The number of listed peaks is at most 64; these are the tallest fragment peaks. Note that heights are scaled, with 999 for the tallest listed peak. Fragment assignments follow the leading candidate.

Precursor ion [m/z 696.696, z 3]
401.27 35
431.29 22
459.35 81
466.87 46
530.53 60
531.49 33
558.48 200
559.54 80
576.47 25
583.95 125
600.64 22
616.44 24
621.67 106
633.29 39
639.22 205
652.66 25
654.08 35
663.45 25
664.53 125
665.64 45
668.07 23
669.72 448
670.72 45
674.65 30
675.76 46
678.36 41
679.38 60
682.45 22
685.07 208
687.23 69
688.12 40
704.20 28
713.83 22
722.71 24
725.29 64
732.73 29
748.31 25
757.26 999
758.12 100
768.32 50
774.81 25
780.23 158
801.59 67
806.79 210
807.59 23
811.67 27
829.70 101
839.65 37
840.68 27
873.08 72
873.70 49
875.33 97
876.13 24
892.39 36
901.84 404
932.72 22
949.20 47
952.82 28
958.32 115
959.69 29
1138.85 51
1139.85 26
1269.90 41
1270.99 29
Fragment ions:
664.53: y6
616.44: y11^2
757.26: y14^2 +PIA
806.79: y15^2 +V
875.33: y16^2 +H
583.95: y16^3
621.67: y17^3 +I
576.47: b5
459.35: b4-H2O
558.48: b5-H2O
559.54: b5-H2O+i
665.64: y6+i
Ranking:
1. EPIHVPIAIGEMHGATM(+15.99)LR 98%
Intensity explained: 39%
Bonds covered: 6 of 18
Precursor neutral mass: 2087.066 Da
Order taken from the database: E1-P2, P6-A8, I9-H13, G14-R19

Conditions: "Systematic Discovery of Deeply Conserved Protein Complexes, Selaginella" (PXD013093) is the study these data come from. Source organism: Selaginella moellendorffii. Sample conditions: run type: fraction series; material: green tissue; extract: native protein extract, size exclusion chromatography; fraction: SEC fraction 23. Proteins were digested with trypsin. Spectra were acquired on Orbitrap Fusion Lumos. MS2 resolution: low (0.5 m/z tolerance).